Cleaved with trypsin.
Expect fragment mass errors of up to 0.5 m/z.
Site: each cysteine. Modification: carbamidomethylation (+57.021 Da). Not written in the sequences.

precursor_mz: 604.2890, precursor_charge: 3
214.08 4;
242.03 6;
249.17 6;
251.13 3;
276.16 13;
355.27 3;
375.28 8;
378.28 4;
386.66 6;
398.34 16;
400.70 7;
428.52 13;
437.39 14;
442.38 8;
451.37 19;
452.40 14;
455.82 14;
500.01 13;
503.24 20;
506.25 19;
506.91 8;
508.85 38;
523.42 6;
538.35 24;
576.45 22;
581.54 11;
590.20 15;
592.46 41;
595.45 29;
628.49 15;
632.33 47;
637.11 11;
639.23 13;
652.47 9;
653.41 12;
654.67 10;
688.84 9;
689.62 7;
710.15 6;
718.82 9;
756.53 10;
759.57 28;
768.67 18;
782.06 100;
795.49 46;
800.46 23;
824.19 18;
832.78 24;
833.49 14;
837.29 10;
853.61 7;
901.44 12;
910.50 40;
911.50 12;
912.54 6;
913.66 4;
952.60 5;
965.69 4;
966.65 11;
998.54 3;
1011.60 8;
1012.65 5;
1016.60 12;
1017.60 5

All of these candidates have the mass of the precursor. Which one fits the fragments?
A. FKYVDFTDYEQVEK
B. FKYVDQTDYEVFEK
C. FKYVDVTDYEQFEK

Answer: A

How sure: almost certain
Explained peaks: y5 at 632.33; y6 at 795.49; y7 at 910.50; b8++ at 508.85; b12-H2O++ or y12-H2O++ at 759.57; y13++ or b13++ at 832.78; b4 at 538.35; b6 at 800.46; y4 at 503.24; b7++ at 451.37; y8++ at 506.25; y12++ or b12++ at 768.67; y6++ at 398.34; b9++ at 590.20; y10-H2O++ at 628.49; y7++ at 455.82; y2 at 276.16; b8-H2O++ at 500.01; b8 at 1016.60; b7 at 901.44; b5 at 653.41; y7 iso1 at 911.50; b9-H2O++ at 581.54; b11++ at 718.82; y3 at 375.28; b7-H2O++ at 442.38; y8 at 1011.60; b6++ at 400.70; b8 iso1 at 1017.60; y8 iso1 at 1012.65; b8-H2O at 998.54